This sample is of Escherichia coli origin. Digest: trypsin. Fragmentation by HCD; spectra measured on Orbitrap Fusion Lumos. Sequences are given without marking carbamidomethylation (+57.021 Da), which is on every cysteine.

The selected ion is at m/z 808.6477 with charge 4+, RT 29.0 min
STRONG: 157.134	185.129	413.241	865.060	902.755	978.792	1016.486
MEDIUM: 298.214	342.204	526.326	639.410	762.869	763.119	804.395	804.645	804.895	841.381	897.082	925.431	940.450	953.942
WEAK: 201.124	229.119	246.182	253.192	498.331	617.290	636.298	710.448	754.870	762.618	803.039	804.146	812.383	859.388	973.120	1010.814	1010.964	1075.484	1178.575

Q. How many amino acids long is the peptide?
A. Length: 29 residues.

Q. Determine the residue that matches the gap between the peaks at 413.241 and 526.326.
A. Observed difference: 113.085. Matching residue: leucine or isoleucine (L/I). Residue mass: 113.084.

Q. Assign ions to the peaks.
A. y2 at 246.182 | y10 at 1178.575 | y13(2+) at 754.870 | y14(2+) at 812.383 | y16(2+) at 925.431 | y16(3+) at 617.290 | y17(2+) at 953.942 | y17(3+) at 636.298 | y18(2+) at 1010.964 | y19(2+) at 1075.484 | y21(3+) at 803.039 | y22(3+) at 841.381 | y23(3+) at 865.060 | y24(3+) at 902.755 | y25(3+) at 940.450 | y26(3+) at 978.792 | y27(3+) at 1016.486 | y27(4+) at 762.618 | b2 at 185.129 | b3 at 298.214 | b4 at 413.241 | b5 at 526.326 | b6 at 639.410 | b7 at 710.448 | a2 at 157.134 | a5 at 498.331 | parent-H2O(4+) at 804.146 | parent-NH3(4+) at 804.395 | internal-SI at 201.124 | internal-LD at 229.119 | internal-LLD at 342.204 | y27(4+) M+1 at 762.869 | y27(4+) M+2 at 763.119 | parent-NH3(4+) M+1 at 804.645 | parent-NH3(4+) M+2 at 804.895

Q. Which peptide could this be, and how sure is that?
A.
1. ALLDILADEKENGPEDTTQDDDMKQSIVK 0.99